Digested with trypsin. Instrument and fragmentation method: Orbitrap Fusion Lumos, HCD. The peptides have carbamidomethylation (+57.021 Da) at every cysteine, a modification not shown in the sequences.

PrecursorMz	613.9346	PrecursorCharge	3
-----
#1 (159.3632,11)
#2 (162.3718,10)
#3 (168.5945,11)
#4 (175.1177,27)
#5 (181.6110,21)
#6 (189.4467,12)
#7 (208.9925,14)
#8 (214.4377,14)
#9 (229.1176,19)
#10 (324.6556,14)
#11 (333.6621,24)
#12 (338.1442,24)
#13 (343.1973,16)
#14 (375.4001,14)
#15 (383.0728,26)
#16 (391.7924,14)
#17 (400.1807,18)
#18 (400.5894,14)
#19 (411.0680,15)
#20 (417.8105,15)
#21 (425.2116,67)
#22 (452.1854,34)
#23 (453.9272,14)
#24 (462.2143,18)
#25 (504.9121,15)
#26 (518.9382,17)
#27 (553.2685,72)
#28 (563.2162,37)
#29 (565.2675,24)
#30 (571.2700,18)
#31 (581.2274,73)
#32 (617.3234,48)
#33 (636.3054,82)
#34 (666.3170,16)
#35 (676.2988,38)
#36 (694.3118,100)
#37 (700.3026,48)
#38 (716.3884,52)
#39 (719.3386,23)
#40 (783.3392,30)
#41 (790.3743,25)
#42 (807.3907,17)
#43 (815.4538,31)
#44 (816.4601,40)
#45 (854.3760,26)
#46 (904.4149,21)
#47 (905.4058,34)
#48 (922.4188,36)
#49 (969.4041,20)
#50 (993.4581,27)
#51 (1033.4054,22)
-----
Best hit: EAHNELLDAM(+15.99)M(+15.99)QSYR
Probability: 0.99
Also possible: n/a
PTMs: oxidation on M10 and oxidation on M11 | Precursor mass error: -5.8 ppm | Explained intensity: 59% | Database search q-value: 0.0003 | Observed mass: 1838.782 Da | Order not fixed by the main ion series: E1-H3, S13-Y14
Peak labels:
* 175.1177 = y1
* 229.1176 = LD internal
* 338.1442 = b3
* 425.2116 = y3
* 452.1854 = b4
* 553.2685 = y4
* 563.2162 = b5-H2O
* 581.2274 = b5
* 636.3054 = y5-CH4SO
* 666.3170 = a6
* 676.2988 = b6-H2O
* 694.3118 = b6
* 700.3026 = y5
* 783.3392 = y6-CH4SO
* 790.3743 = b7-NH3
* 807.3907 = b7
* 854.3760 = y7-CH4SO
* 904.4149 = b8-H2O
* 922.4188 = b8
* 969.4041 = y8-CH4SO
* 993.4581 = b9
* 1033.4054 = y8